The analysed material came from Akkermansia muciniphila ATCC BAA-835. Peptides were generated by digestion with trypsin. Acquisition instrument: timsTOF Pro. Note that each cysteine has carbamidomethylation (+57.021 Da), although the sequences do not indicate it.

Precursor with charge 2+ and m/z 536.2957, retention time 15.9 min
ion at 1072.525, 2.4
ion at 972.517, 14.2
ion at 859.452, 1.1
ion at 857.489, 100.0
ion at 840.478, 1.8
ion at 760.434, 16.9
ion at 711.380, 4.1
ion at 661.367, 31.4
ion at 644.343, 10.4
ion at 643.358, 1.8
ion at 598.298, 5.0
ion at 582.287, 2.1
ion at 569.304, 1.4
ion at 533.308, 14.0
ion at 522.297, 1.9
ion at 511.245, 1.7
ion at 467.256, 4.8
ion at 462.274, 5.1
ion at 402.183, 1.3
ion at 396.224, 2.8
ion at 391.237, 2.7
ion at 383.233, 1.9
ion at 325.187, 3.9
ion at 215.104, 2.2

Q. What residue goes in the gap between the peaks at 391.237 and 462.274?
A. A gap of 71.037 fits alanine (A), residue mass 71.037.

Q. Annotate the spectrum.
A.
215.10,b(2)
325.19,int PVQ
391.24,y(3)
396.22,int PVQA
402.18,int QAAM
462.27,y(4)
533.31,y(5)
598.30,int PVQAAM
644.34,y(6)-NH3
661.37,y(6)
760.43,y(7)
840.48,y(8)-NH3
857.49,y(8)
972.52,y(9)

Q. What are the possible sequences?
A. {"VDPVQAAMLK": 0.99}